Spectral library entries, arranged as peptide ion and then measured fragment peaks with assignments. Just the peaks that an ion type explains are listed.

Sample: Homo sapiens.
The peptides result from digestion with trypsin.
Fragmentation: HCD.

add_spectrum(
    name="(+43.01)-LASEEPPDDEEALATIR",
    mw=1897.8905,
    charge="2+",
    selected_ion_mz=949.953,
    peaks={129.103: (9, "a1"), 157.097: (19, "b1"), 175.119: (6, "y1"), 199.071: (6, "int. SE-18"), 213.088: (3, "int. PD"), 217.083: (16, "int. SE"), 228.135: (34, "b2"), 259.092: (9, "int. EE"), 297.156: (17, "b3-18"), 315.166: (8, "b3"), 328.113: (6, "int. PDD"), 346.123: (21, "int. SEE"), 389.250: (10, "y3"), 417.161: (7, "int. ASEE"), 426.197: (33, "b4-18"), 460.294: (6, "y4"), 644.415: (9, "y6"), 663.837: (9, "y12(2+)"), 902.495: (6, "y8"), 1017.521: (6, "y9"), 1132.553: (6, "y10"), 1229.612: (10, "y11"), 1326.659: (100, "y12"), 1455.707: (16, "y13")}
)
Reliability: 99%

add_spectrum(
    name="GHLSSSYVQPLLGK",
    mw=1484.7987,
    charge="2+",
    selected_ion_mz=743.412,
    peaks={101.072: (12, "immonium Q"), 110.072: (24, "immonium H"), 129.103: (23, "y1-18"), 130.087: (13, "y1-17"), 136.077: (27, "immonium Y"), 147.114: (27, "y1"), 167.094: (19, "a2"), 173.130: (19, "int. LS-28"), 195.089: (100, "b2"), 201.125: (14, "int. LS"), 204.136: (22, "y2"), 251.104: (6, "int. SY"), 308.174: (37, "b3"), 317.221: (15, "y3"), 332.163: (26, "int. SYV-18"), 350.174: (8, "int. SYV"), 395.205: (11, "b4"), 527.359: (42, "y5"), 528.764: (6, "b10(2+)"), 638.393: (7, "y6-17"), 714.901: (5, "y13(2+)"), 732.336: (8, "b7"), 734.403: (6, "prec-18(2+)"), 959.464: (19, "b9"), 1004.585: (6, "y9"), 1091.613: (14, "y10"), 1178.651: (37, "y11"), 1291.738: (23, "y12")}
)
Reliability: 99%

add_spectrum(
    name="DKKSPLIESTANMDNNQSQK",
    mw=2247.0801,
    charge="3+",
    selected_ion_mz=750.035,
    peaks={102.055: (8, "immonium E"), 129.102: (48, "y1-18"), 130.087: (8, "y1-17"), 147.113: (24, "y1"), 183.149: (7, "int. PL-28"), 211.144: (17, "int. PL"), 226.118: (14, "b2-18"), 243.135: (9, "int. IE"), 244.130: (17, "b2"), 258.144: (8, "y2-17"), 275.171: (7, "y2"), 362.204: (40, "y3"), 372.224: (6, "b3"), 391.742: (18, "b7(2+)"), 456.264: (14, "b8(2+)"), 459.257: (19, "b4"), 490.263: (8, "y4"), 490.771: (8, "b9-18(2+)"), 541.299: (20, "b10-18(2+)"), 550.300: (16, "b10(2+)"), 576.815: (17, "b11-18(2+)"), 585.822: (17, "b11(2+)"), 604.303: (21, "y5"), 642.842: (33, "b12(2+)"), 669.388: (21, "b6"), 701.331: (6, "y6-17"), 708.357: (8, "b13(2+)"), 718.349: (42, "y6"), 744.025: (7, "prec-18(3+)"), 744.356: (32, "prec-17(3+)"), 744.697: (49, "prec-17(3+)+i"), 765.881: (8, "b14(2+)"), 782.479: (30, "b7"), 833.376: (100, "y7"), 911.516: (22, "b8"), 964.414: (66, "y8"), 1078.460: (97, "y9"), 1132.459: (6, "y10-17"), 1149.498: (40, "y10"), 1250.535: (8, "y11"), 1337.566: (15, "y12")}
)
Reliability: 99%

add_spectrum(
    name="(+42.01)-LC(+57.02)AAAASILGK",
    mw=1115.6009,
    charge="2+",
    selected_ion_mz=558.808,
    peaks={128.107: (100, "a1"), 129.102: (31, "y1-18"), 130.086: (17, "y1-17"), 133.043: (18, "immonium C(cam)"), 147.113: (20, "y1"), 173.129: (16, "int. SI-28"), 186.123: (6, "y2-18"), 201.123: (7, "int. SI"), 204.080: (8, "int. C(+57.02)A-28"), 204.134: (25, "y2"), 214.118: (8, "int. AAA"), 232.075: (5, "int. C(+57.02)A"), 288.137: (13, "a2"), 298.121: (4, "b2-18"), 301.152: (5, "int. AAAS"), 303.113: (6, "int. C(+57.02)AA"), 316.131: (16, "b2"), 317.218: (32, "y3"), 343.197: (6, "int. AASI"), 387.169: (11, "b3"), 430.304: (8, "y4"), 458.208: (7, "b4"), 517.335: (10, "y5"), 529.241: (4, "b5"), 588.370: (11, "y6"), 659.410: (14, "y7"), 730.446: (18, "y8"), 801.482: (20, "y9"), 961.520: (5, "y10")}
)
Reliability: 99%